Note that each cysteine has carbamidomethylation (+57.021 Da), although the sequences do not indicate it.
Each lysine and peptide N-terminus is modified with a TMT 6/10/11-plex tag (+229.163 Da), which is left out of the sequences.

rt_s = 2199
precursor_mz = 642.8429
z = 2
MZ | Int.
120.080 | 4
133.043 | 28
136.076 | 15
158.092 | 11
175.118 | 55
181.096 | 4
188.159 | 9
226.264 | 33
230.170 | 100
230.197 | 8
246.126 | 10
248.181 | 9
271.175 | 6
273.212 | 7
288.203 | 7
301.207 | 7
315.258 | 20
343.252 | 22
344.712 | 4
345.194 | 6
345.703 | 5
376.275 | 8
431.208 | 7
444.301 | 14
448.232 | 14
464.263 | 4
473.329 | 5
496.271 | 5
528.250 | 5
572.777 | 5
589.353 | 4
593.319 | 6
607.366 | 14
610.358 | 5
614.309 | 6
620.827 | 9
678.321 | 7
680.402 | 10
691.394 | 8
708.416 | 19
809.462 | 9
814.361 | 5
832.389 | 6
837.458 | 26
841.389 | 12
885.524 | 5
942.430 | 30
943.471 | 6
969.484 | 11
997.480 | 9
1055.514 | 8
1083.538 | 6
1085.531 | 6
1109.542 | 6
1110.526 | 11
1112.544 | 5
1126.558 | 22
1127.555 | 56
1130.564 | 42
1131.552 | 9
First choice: LTYTECLR
Estimated probability: 99%
Calculated mass: 1283.6747 Da
Error: -2.7 ppm
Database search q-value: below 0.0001
Protein: Serine-protein kinase ATM (ATM, Q13315)
Residues: 2332-2339
Species: Homo sapiens
Neutral mass: 1283.671 Da
Residues whose order the peaks leave open: none
Ion assignments: 133.043 C(cam) immonium, 136.076 Y immonium, 158.092 y1-NH3, 175.118 y1, 230.170 tag ion, 271.175 y2-NH3, 288.203 y2, 315.258 a1, 343.252 b1, 431.208 y3-NH3, 444.301 b2, 448.232 y3, 589.353 b3-H2O, 607.366 b3, 678.321 y5, 708.416 b4, 809.462 a5, 837.458 b5, 841.389 y6, 942.430 y7, 969.484 a6, 997.480 b6

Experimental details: Biological source: Homo sapiens. The sample: strain: SaOS-2; material: osteosarcoma cells; tmt mix: MST4 overexpression and empty vector control, three replicates each. Proteolysis was carried out with trypsin. Instrument: Orbitrap Fusion (fragmentation by HCD).